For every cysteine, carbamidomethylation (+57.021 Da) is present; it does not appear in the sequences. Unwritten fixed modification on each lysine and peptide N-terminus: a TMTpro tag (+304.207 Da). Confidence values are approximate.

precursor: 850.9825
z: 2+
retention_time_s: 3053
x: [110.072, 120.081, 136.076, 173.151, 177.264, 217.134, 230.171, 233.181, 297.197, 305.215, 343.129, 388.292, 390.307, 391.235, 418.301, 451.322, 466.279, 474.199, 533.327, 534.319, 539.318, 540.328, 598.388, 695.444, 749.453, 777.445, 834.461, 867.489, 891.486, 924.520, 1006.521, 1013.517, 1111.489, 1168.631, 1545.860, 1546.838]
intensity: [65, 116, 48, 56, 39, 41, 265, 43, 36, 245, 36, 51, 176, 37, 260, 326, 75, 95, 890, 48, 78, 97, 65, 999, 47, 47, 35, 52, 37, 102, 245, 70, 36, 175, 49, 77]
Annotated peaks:
ion	m/z
y1 +K	451.322
y2 +F	598.388
y3 +P	695.444
y5 +GD	867.489
y6 +G	924.520
y8 +PF	1168.631
b1 +I	418.301
b2 +D	533.327
b4 +PF	777.445
b5 +G	834.461
b6 +G	891.486
b7 +D	1006.521
a1	390.307
a4	749.453
PFGGD internal	474.199
Imm-F	120.081
tag ion	305.215
Best candidate: IDPFGGDPFK [0.99]
Modified residues: only the fixed ones
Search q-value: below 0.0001
Protein match: Epidermal growth factor receptor substrate 15 (Eps15, P42567)
Residues the ladder does not order: P3-F4

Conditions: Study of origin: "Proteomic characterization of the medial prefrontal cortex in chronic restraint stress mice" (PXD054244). The specimen is from Mus musculus. Sample details: material: medial prefrontal cortex. Protease: trypsin. Instrument of acquisition: Orbitrap Fusion Lumos.